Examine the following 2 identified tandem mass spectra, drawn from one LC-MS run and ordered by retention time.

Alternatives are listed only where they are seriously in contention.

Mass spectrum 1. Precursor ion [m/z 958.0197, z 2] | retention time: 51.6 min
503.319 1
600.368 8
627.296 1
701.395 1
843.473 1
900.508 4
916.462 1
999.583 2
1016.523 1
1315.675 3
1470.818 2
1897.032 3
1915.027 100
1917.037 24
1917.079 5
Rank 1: TEITAETGLVGKDPAVSVK, 0.90
Molecular formula: C83H143N21O30 | Error: -3.2 ppm
Marked peaks: 503.319: y(5), 600.368: y(6), 627.296: b(6)-H2O, 900.508: y(9), 916.462: b(9), 999.583: y(10), 1315.675: b(13), 1470.818: y(15), 1915.027: parent

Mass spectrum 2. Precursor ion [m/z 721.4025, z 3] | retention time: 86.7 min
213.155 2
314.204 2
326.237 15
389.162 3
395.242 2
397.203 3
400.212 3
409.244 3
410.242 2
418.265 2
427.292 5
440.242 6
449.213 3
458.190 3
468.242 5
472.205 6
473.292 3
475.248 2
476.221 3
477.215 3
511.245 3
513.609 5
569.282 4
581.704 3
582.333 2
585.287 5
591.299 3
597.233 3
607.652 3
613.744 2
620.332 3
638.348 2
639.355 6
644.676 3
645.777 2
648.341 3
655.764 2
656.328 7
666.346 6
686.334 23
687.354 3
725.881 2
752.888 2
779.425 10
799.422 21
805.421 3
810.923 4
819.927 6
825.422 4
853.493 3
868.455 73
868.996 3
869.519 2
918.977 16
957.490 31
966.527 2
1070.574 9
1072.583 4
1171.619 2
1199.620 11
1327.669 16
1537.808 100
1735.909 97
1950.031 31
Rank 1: VILTPTPIQELSALTIC(+57.02)HR, 0.99
Molecular formula: C96H164N26O28S | Error: -3.3 ppm
Marked peaks: 213.155: b(2), 326.237: b(3), 397.203: internal TPTP, 400.212: y(6) 2+, 409.244: internal PTPI, 427.292: b(4), 468.242: internal PIQE, 472.205: y(3), 585.287: y(4), 591.299: y(10)-H2O 2+, 666.346: internal PTPIQE, 686.334: y(5), 799.422: y(6), 810.923: y(14)-H2O 2+, 819.927: y(14) 2+, 868.455: y(15) 2+, 918.977: y(16) 2+, 957.490: y(8), 966.527: y(17)-H2O 2+, 1070.574: y(9), 1199.620: y(10), 1327.669: y(11), 1537.808: y(13), 1735.909: y(15), 1950.031: y(17)

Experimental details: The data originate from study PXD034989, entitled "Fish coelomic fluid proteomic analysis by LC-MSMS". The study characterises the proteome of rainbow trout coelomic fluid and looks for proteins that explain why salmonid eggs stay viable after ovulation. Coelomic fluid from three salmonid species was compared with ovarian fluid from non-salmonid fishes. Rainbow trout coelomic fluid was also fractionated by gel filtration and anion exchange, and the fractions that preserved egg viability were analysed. Whole fluids stacked on NuPAGE gel and in-gel trypsin digested; HPLC fractions digested in solution. nanoLC on Aurora C18 column with 120 min (fluids) or 40 min (fractions) gradient, timsTOF Pro PASEF DDA. Proteins were subjected to digestion with trypsin. Mass spectrometer: timsTOF Pro.